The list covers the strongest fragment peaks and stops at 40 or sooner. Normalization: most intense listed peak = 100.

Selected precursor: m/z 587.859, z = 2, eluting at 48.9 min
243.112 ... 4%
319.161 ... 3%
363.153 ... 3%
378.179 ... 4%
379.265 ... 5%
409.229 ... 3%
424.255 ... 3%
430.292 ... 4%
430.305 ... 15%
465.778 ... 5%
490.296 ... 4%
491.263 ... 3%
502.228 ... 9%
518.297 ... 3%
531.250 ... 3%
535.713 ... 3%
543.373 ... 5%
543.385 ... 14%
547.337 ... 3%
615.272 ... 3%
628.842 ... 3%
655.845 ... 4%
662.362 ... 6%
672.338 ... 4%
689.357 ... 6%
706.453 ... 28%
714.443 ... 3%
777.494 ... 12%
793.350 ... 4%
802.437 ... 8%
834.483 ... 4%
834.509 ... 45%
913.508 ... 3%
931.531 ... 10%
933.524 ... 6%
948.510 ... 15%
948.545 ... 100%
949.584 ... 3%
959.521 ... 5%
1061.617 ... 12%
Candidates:
1. LINGAYIGILK (probable)
Monoisotopic mass: 1173.7121 Da
Share of listed intensity explained: 64%
Precursor neutral mass: 1173.703 Da
Order not fixed by the main ion series: I9-K11
Fragment annotation: 430.305 is y4+; 543.385 is y5+; 706.453 is y6+; 777.494 is y7+; 802.437 is b8+; 834.509 is y8+; 931.531 is y9-NH3+; 948.545 is y9+; 1061.617 is y10+

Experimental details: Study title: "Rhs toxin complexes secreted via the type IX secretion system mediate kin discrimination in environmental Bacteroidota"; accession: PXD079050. The sample under study is from Chryseobacterium nematophagum. Overnight culture supernatants were filtered and proteins precipitated with TCA, then digested with trypsin by FASP. Peptides were run by nanoLC on a C18 Aurora column coupled to a timsTOF HT in DDA-PASEF mode. Conditions of this sample: material: culture supernatant (secreted proteins); genotype: wild type; time: overnight culture; extract: TCA precipitation. Proteolytic enzyme: trypsin. MS instrument: timsTOF HT.